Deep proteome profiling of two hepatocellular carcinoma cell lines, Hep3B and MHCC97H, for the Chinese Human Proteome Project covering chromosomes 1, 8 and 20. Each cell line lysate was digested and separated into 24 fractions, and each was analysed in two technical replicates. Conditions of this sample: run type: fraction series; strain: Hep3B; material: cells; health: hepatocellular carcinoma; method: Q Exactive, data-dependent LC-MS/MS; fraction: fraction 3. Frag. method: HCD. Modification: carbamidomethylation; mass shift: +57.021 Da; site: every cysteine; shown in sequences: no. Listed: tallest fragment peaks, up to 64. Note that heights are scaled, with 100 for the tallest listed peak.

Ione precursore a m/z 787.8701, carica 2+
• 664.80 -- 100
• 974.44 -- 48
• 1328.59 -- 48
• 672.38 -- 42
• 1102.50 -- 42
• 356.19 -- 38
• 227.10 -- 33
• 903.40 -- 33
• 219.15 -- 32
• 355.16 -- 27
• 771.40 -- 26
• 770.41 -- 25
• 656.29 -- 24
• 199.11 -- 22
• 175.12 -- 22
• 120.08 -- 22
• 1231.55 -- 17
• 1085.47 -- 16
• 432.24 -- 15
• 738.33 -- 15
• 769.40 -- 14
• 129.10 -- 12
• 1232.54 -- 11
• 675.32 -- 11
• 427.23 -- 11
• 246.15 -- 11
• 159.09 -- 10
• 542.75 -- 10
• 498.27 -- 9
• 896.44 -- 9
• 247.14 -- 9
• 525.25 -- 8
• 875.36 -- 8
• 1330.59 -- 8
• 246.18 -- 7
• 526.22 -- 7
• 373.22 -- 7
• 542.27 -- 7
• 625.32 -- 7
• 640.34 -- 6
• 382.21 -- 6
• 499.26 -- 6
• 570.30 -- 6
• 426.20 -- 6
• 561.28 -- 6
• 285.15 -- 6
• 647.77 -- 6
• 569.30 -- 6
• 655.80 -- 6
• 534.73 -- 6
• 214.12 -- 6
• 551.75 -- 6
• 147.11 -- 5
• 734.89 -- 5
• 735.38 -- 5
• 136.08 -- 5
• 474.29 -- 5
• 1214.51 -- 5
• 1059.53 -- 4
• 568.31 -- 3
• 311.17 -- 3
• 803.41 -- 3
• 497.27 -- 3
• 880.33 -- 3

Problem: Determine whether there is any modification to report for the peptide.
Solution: No, none.

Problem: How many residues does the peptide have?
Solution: Residue count: 13.

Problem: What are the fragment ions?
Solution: [(120.08, "imm. F"), (159.09, "imm. W"), (175.12, "y(1)"), (199.11, "int. PE-CO"), (219.15, "a(2)"), (227.10, "int. PE"), (246.15, "y(2)"), (247.14, "b(2)"), (355.16, "int. PEQ"), (426.20, "int. PEQA"), (432.24, "y(3)"), (542.75, "y(9)-H2O++"), (551.75, "y(9)++"), (561.28, "y(4)"), (655.80, "y(11)-H2O++"), (656.29, "y(11)-NH3++"), (664.80, "y(11)++"), (675.32, "y(5)"), (738.33, "y(12)++"), (903.40, "y(7)"), (974.44, "y(8)"), (1085.47, "y(9)-NH3"), (1102.50, "y(9)"), (1214.51, "y(10)-NH3"), (1231.55, "y(10)"), (1328.59, "y(11)")]

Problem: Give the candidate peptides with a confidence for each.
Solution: VFPEQANNNEWAR (prob. 99%)